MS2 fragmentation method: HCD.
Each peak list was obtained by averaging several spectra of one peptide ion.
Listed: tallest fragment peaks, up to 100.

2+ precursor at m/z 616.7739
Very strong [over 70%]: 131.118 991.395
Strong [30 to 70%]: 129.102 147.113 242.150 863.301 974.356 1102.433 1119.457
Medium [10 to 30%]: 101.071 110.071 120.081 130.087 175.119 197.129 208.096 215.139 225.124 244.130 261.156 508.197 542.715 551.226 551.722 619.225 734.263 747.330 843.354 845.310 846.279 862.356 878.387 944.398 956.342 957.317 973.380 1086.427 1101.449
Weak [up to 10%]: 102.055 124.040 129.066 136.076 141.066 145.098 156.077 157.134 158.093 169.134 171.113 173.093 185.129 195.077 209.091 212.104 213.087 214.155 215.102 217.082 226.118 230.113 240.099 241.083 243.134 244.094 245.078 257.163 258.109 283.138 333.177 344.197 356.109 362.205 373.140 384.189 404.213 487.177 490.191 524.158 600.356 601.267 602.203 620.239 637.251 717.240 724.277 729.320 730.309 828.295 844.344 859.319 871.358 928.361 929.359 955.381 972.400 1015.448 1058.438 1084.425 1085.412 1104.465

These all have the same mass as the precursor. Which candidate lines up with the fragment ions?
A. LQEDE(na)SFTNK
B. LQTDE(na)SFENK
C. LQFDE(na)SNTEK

Option: A; peptide: LQEDE(na)SFTNK.

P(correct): 0.99
Peak labels: y8+ = 991.40 | b2+ = 242.15 | y1-H2O+ = 129.10 | y9-NH3+ = 1102.43 | y1+ = 147.11 | y9+ = 1119.46 | y6+ = 747.33 | y7+ = 862.36 | y1-NH3+ = 130.09 | b2-NH3+ = 225.12 | y8-H2O+ = 973.38 | y9-NH3++ = 551.72 | a8+ = 944.40 | immonium Q = 101.07 | immonium F = 120.08 | y2+ = 261.16 | y9-H2O++ = 551.23 | y9-H2O+ = 1101.45 | b9+ = 1086.43 | y2-NH3+ = 244.13 | y6-NH3+ = 730.31 | y7-H2O+ = 844.34 | y3-H2O+ = 344.20 | int. QE = 258.11 | a9+ = 1058.44 | a2+ = 214.16 | immonium E = 102.06 | int. QE-CO = 230.11 | y6-H2O+ = 729.32 | int. E(na)SFT = 487.18 | int. QE-H2O = 240.10 | int. ED = 245.08 | b6+ = 724.28 | y3+ = 362.21 | int. ED-CO = 217.08 | b5+ = 637.25 | b8+ = 972.40 | int. QED = 373.14 | int. QEDE(na) = 524.16